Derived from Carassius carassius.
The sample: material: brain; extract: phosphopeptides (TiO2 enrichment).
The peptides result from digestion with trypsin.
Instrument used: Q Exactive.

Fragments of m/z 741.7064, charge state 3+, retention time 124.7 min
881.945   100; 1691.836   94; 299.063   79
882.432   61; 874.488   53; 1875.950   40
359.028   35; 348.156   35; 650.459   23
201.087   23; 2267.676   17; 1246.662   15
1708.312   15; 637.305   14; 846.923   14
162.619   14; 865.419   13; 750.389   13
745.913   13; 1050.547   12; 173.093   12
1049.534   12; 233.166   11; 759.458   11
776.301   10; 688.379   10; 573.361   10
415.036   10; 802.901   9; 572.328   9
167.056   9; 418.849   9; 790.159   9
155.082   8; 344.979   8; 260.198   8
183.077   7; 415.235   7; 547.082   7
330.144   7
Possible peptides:
1) EAFLASDDKGDSLDSVEALIK: 99%
Elemental formula: C96H155N23O37 | Calculated mass: 2222.0954 Da | Error: +0.9 ppm | Bond coverage: 10 of 20 | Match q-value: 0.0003
Ions assigned: 881.945 (y17 2+) | 1691.836 (y16) | 874.488 (y8) | 1875.950 (y18) | 348.156 (b3) | 201.087 (b2) | 1246.662 (y12) | 173.093 (a2) | 759.458 (y7) | 573.361 (y5) | 802.901 (y15 2+) | 260.198 (y2) | 183.077 (b2-H2O) | 330.144 (b3-H2O)